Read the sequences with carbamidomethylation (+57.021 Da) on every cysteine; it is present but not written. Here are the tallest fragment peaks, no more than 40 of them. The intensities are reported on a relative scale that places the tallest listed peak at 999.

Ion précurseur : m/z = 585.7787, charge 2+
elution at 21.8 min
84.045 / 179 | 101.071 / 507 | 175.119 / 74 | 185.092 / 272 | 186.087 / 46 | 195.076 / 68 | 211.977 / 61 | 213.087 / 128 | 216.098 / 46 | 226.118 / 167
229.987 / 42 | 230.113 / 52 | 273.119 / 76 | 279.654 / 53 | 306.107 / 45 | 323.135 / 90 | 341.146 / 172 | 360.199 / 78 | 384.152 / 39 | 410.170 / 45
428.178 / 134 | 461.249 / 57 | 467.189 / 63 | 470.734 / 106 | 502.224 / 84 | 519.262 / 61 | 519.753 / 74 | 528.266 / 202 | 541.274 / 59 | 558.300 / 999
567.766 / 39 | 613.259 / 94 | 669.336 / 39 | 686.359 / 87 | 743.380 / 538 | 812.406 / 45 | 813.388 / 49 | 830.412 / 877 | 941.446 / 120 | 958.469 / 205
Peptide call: DPQSGQPTGQR
Match confidence: high
PTMs: none | Calculated mass: 1169.5425 Da | Precursor mass error: +0.3 ppm | Matched intensity: 94% | Bonds covered: 9 of 10 | Taxon: Pseudomonas aeruginosa | Observed mass: 1169.543 Da | Residues the ladder does not order: G9-Q10
Fragment ions:
84.045 / 179 immonium Q-NH3 | 101.071 / 507 immonium Q | 175.119 / 74 y1 | 185.092 / 272 a2 | 186.087 / 46 internal GQ | 195.076 / 68 b2-H2O | 211.977 / 61 none | 213.087 / 128 b2 | 216.098 / 46 internal QS | 226.118 / 167 internal PQ
229.987 / 42 none | 230.113 / 52 none | 273.119 / 76 internal QSG | 279.654 / 53 y5(2+) | 306.107 / 45 none | 323.135 / 90 b3-H2O | 341.146 / 172 b3 | 360.199 / 78 y3 | 384.152 / 39 none | 410.170 / 45 b4-H2O
428.178 / 134 b4 | 461.249 / 57 y4 | 467.189 / 63 b5-H2O | 470.734 / 106 y9-H2O(2+) | 502.224 / 84 none | 519.262 / 61 y10-H2O(2+) | 519.753 / 74 y10-NH3(2+) | 528.266 / 202 y10(2+) | 541.274 / 59 y5-NH3 | 558.300 / 999 y5
567.766 / 39 none | 613.259 / 94 b6 | 669.336 / 39 y6-NH3 | 686.359 / 87 y6 | 743.380 / 538 y7 | 812.406 / 45 y8-H2O | 813.388 / 49 y8-NH3 | 830.412 / 877 y8 | 941.446 / 120 y9-NH3 | 958.469 / 205 y9

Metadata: Sampled organism(s): Pseudomonas aeruginosa PAO1. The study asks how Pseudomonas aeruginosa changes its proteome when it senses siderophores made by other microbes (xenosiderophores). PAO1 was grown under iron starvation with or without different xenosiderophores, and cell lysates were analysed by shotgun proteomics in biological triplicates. Experimental condition: strain: PAO1; material: cell lysate; medium: iron-starvation medium. The protease here was trypsin. The peptides were measured on Q Exactive.